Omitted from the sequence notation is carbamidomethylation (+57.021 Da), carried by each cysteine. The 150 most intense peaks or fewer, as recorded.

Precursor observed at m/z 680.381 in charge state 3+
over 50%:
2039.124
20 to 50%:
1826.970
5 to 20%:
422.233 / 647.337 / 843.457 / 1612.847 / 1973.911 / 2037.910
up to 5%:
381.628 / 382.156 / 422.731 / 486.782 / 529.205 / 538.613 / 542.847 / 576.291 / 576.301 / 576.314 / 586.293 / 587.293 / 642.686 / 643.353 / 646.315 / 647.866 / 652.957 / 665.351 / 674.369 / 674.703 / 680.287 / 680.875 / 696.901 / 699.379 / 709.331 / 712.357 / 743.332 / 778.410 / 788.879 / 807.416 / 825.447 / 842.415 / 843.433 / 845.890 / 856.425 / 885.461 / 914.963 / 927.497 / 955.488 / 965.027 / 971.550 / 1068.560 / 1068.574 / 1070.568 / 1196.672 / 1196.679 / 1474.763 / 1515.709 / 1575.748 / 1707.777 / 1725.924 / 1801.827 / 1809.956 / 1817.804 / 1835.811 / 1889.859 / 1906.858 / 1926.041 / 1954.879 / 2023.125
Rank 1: IVTLHDFEIKPVAPGSTSK
Reliability: very strong, 99%
Share of listed intensity explained: 68%; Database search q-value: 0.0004
Marked peaks: HDFE internal (529.205), y6 (576.301), y18+++ (642.686), y7 (647.337), precursor-H2O+++ (674.369), precursor-NH3+++ (674.703), b12++ (696.901), y9-H2O (825.447), y9 (843.457), a8 (927.497), b8 (955.488), y10 (971.550), b9 (1068.574), b10 (1196.672), y15 (1612.847), y16 (1725.924), y17-NH3 (1809.956), y17 (1826.970), y18 (1926.041), precursor (2039.124)

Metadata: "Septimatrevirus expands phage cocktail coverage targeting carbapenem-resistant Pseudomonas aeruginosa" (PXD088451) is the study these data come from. Proteolysis was carried out with trypsin. The mass spectrometer used for acquisition was timsTOF HT.